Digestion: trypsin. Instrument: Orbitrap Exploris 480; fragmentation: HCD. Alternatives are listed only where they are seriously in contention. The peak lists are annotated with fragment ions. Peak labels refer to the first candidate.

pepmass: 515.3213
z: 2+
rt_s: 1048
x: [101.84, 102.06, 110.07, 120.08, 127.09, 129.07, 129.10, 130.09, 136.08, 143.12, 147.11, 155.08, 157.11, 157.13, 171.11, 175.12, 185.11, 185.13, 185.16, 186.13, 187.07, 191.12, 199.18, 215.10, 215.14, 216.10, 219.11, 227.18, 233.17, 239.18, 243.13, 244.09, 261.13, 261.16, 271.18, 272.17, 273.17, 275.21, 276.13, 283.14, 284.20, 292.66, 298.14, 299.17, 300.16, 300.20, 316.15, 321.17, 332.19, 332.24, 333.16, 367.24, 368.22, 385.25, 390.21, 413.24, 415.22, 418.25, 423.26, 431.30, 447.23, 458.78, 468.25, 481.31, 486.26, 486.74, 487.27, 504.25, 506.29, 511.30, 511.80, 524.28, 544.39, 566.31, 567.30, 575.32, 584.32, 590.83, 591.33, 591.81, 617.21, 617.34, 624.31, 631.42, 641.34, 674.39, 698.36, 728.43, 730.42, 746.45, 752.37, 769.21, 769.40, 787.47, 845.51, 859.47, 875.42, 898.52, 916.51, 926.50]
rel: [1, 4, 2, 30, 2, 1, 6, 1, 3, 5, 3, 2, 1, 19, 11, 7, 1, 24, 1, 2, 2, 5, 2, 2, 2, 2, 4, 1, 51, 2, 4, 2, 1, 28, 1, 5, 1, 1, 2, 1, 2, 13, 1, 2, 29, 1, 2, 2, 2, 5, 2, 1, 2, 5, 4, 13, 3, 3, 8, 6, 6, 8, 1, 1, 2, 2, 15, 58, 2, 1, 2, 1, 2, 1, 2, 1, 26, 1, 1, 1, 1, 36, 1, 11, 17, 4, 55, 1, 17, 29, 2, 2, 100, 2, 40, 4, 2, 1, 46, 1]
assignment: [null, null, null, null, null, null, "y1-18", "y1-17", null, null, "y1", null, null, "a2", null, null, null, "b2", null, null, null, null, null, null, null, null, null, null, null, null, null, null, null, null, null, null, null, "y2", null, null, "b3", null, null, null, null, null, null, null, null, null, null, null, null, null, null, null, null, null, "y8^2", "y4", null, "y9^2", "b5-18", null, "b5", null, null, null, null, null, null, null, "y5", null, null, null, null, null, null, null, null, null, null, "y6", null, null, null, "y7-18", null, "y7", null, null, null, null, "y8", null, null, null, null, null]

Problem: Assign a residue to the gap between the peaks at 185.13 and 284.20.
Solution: The gap amounts to 99.07; the matching residue is valine (V) at residue mass 99.07.

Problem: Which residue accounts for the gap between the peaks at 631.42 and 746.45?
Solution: The observed gap, 115.03, agrees with the residue mass of aspartate (D), 115.03.

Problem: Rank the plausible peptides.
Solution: IAVDSLVGKK
ID confidence: 99%
Probably co-isolated: LFAGGPPGTGR (2+), giving y1 175.12, b2 261.16, y4 390.21, y5 487.27, y6 584.32, y7 641.34, y8 698.36, y9 769.40